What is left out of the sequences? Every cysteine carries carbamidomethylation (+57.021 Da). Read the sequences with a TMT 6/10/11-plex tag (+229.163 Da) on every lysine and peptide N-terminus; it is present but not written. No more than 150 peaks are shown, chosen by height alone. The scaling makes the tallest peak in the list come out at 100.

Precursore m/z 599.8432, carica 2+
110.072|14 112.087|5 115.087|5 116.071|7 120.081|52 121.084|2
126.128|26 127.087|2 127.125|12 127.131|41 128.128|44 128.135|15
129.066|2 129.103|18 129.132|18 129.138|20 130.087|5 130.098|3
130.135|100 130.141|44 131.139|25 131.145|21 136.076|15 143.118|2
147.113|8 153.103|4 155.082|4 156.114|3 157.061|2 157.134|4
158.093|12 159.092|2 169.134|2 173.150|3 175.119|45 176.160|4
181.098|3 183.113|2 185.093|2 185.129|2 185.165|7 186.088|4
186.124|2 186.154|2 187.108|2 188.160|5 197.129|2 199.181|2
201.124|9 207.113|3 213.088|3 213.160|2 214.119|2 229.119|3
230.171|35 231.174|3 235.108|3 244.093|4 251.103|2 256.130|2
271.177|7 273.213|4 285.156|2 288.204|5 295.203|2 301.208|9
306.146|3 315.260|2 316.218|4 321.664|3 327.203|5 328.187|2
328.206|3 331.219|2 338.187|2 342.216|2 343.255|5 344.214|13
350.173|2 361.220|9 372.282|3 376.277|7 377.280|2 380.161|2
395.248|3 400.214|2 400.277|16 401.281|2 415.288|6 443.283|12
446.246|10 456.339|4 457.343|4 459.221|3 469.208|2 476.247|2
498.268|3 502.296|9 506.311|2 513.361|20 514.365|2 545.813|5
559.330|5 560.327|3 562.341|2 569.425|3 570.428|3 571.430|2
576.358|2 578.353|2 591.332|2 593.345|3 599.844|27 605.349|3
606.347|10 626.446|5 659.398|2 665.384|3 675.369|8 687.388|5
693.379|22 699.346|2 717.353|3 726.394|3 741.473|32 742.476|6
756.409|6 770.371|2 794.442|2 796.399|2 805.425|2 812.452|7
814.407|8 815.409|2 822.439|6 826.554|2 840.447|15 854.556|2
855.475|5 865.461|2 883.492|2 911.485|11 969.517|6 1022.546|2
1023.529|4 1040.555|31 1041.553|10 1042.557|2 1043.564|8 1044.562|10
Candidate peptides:
#1 NVYSFAIR: 0.99
Elemental formula: C53[13C]4H88N13[15N]O14
Theoretical neutral mass: 1197.6709 Da
Share of listed intensity explained: 60%
Cleavages seen: 7 of 7
Organism: Drosophila melanogaster
Observed mass: 1197.672 Da
Peaks accounted for:
immonium R-NH3: 112.09
immonium F: 120.08
immonium F+i: 121.08
reporter: 126.13
reporter: 127.13
reporter: 127.13
reporter: 128.13
reporter: 128.14
reporter: 129.13
reporter: 129.14
reporter: 130.14
reporter: 130.14
reporter: 131.14
reporter: 131.15
immonium Y: 136.08
y1-NH3: 158.09
y1: 175.12
tag ion: 230.17
tag ion+i: 231.17
y2-NH3: 271.18
y2: 288.20
int. SFA: 306.15
a1: 316.22
y3-NH3: 342.22
b1: 344.21
int. VYS: 350.17
a2: 415.29
b2: 443.28
int. YSFA: 469.21
y4: 506.31
a3: 578.35
parent-NH3²⁺: 591.33
y5: 593.35
parent²⁺: 599.84
b3: 606.35
a4: 665.38
b4-H2O: 675.37
b4: 693.38
y6: 756.41
a5: 812.45
b5-H2O: 822.44
b5: 840.45
y7: 855.48
a6: 883.49
b6: 911.49

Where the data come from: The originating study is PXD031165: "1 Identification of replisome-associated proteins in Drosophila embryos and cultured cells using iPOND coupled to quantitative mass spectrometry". Sample source (organism): Drosophila melanogaster. The sample: extract: iPOND streptavidin pull-down of EdU-labelled nascent chromatin; multiplexed conditions: EdU pulse and thymidine chase replicates. The peptides come from proteins digested with trypsin. Peptides were fragmented with HCD.